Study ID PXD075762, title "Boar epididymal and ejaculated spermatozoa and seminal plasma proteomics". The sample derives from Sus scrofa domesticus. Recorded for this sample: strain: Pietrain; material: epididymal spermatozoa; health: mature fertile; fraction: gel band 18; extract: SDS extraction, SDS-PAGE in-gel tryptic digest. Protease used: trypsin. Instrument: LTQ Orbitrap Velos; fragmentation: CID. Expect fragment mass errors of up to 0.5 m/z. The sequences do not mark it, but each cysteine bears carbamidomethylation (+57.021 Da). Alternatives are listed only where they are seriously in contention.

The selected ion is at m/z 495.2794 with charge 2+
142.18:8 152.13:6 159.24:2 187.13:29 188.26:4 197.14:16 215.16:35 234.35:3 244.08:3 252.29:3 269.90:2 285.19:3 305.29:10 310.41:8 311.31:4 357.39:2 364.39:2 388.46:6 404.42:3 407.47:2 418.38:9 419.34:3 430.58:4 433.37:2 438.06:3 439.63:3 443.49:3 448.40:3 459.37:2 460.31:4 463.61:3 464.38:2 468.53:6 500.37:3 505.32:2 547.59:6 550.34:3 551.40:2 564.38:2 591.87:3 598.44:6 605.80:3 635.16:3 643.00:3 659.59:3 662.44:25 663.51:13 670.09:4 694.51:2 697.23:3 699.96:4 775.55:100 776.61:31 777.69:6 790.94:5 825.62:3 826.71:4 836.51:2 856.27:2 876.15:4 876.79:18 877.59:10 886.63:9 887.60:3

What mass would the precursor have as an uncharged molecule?
Result 988.544 Da; calc: (m/z − 1.00728) × 2.

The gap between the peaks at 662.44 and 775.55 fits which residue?
gap=113.11; residue=leucine or isoleucine (L/I); residue mass=113.08

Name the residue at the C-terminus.
K = lysine.

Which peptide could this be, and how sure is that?
LTLDELSAK
Certainty: very high, 99%

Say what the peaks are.
a_2+ = 187.13, b_2-H2O+ = 197.14, b_2+ = 215.16, y_3+ = 305.29, b_3-H2O+ = 310.41, y_4+ = 418.38, y_4+ isotope = 419.34, b_4+ = 443.49, y_6+ = 662.44, y_6+ isotope = 663.51, y_7+ = 775.55, y_7+ isotope = 776.61, b_8-H2O+ = 825.62

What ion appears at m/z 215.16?
The peak at m/z 215.16 comes from b_2+, that is, the first 2 residues (LT), charge 1+.

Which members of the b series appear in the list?
b2 and b4.

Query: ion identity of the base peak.
m/z 775.55 is identified as y_7+, representing the last 7 residues (LDELSAK), charge 1+.

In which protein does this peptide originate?
Sodium/potassium-transporting ATPase subunit alpha (ATP1A4, A0A344X2S4), residues 55 to 63.